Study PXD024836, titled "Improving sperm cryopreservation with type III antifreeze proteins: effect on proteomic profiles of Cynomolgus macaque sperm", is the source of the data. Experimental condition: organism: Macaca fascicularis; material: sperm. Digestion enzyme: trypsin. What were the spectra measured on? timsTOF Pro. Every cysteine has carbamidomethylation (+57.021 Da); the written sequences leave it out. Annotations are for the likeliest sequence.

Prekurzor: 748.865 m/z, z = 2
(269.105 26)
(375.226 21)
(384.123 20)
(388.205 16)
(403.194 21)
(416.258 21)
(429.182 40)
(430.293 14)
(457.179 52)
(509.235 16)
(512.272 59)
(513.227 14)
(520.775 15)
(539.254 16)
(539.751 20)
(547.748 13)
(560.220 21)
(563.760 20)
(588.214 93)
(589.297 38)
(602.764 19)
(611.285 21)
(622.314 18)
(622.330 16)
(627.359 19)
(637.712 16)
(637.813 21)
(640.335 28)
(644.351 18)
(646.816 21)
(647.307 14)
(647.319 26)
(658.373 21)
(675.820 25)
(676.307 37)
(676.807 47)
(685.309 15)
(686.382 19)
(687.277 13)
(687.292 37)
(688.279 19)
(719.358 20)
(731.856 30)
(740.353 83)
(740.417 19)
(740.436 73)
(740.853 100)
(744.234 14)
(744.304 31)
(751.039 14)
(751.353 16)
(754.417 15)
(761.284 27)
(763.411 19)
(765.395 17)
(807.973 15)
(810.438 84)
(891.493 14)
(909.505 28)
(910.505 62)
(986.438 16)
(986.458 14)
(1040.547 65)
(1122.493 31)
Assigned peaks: y3 375.226, y5 640.335, y7 810.438, y8 909.505, y9 1040.547, y9++ 520.775, y10++ 589.297, y11++ 646.816, b4 457.179, b5 588.214, b6 687.292, b7 744.304, b10 1122.493, b11++ 611.285, b12++ 675.820, y5-H2O 622.330, y8-H2O 891.493, y9-NH3++ 512.272, y11-H2O++ 637.813, a4 429.182, a5 560.220, precursor-NH3++ 740.353, HM internal 269.105, y11++ M+1 647.319, precursor-NH3++ M+1 740.853
First choice: GFDHMVGLQHVEK
Confidence: 99%
Elemental formula: C66H101N19O19S; Theoretical neutral mass: 1495.7242 Da; Backbone bonds with an ion: 10 of 12; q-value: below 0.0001; Neutral mass: 1495.715 Da